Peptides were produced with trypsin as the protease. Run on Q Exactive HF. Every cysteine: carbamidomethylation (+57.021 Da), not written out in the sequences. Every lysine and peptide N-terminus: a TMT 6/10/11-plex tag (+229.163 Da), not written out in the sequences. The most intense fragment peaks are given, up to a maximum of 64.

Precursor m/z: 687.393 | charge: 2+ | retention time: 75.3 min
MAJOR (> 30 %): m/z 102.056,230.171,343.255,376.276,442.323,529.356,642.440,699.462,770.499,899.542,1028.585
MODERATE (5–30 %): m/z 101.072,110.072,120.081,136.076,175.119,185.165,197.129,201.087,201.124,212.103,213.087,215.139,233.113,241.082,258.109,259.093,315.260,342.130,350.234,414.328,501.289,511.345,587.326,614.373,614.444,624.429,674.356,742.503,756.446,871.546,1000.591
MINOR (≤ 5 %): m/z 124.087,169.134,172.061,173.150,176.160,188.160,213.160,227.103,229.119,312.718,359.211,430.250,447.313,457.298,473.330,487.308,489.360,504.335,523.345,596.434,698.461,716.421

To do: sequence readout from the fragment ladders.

The precursor is at m/z 687.393, its charge is 2+, and its neutral mass is 1372.771 Da.

With a proton (1.007) as the starting point, the b ladder from the N-terminus reads:
b1 343.255: +342.248 = L/I with the terminal +229.16
b2 442.323: +99.068 = V
b3 529.356: +87.033 = S
b4 642.440: +113.084 = L/I
b5 699.462: +57.022 = G
b6 770.499: +71.037 = A
b7 899.542: +129.043 = E
b8 1028.585: +129.043 = E
Subtracting water and the last b ion from MH+: 327.18 = an unresolved gap

Sequence with mass gaps: LVSLGAEE{327.18}. I and L are not distinguished.

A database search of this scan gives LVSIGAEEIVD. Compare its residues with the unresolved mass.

IVD accounts for the 327.18 gap (calc. 327.179).
Whole peptide: calculated 1372.765 Da, measured 1372.771.

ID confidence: almost certain
Peak annotations:
| m/z | ion |
|---|---|
| 699.462 | b(5) |
| 899.542 | b(7) |
| 770.499 | b(6) |
| 230.171 | cleaved tag |
| 1028.585 | b(8) |
| 529.356 | b(3) |
| 102.056 | imm. E |
| 442.323 | b(2) |
| 642.440 | b(4) |
| 343.255 | b(1) |
| 259.093 | int EE |
| 241.082 | int EE-18 |
| 1000.591 | a(8) |
| 624.429 | b(4)-18 |
| 233.113 | y(2) |
| 511.345 | b(3)-18 |
| 614.444 | a(4) |
| 871.546 | a(7) |
| 742.503 | a(6) |
| 201.087 | int AE |
| 315.260 | a(1) |
| 185.165 | int IV-28 |
| 258.109 | int GAE |
| 414.328 | a(2) |
| 201.124 | int SI |
| 213.160 | int IV |